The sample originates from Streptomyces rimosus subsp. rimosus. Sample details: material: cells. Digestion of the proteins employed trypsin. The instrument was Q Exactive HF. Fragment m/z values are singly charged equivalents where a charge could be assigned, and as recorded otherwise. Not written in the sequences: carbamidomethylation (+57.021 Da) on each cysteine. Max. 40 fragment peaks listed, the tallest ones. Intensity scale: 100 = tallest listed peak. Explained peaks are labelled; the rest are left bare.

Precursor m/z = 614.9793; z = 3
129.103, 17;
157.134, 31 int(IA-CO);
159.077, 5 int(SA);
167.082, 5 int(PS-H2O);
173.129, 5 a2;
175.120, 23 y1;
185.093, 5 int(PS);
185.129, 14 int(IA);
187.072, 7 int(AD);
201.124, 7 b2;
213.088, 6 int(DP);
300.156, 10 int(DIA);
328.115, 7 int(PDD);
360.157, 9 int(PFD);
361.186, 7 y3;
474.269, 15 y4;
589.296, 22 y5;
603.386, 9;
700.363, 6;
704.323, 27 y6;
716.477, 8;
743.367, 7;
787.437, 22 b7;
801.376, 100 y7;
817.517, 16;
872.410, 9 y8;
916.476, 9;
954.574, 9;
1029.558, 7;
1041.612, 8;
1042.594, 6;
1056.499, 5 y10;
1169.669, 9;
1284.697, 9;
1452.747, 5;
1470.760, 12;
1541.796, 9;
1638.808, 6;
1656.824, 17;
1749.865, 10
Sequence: ISVKPFDPSAPDDIADR
ID confidence: 0.99
Other possibilities: none close
PTMs: none; Calculated monoisotopic mass: 1841.9159 Da; Error: +0.1 ppm; Explained intensity: 66%; Cleavages seen: 9 of 16; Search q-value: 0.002; Source protein: Leucine-responsive regulatory protein (lrp1, A0ABY3YSM9); Location: 67-83; Species: Streptomyces rimosus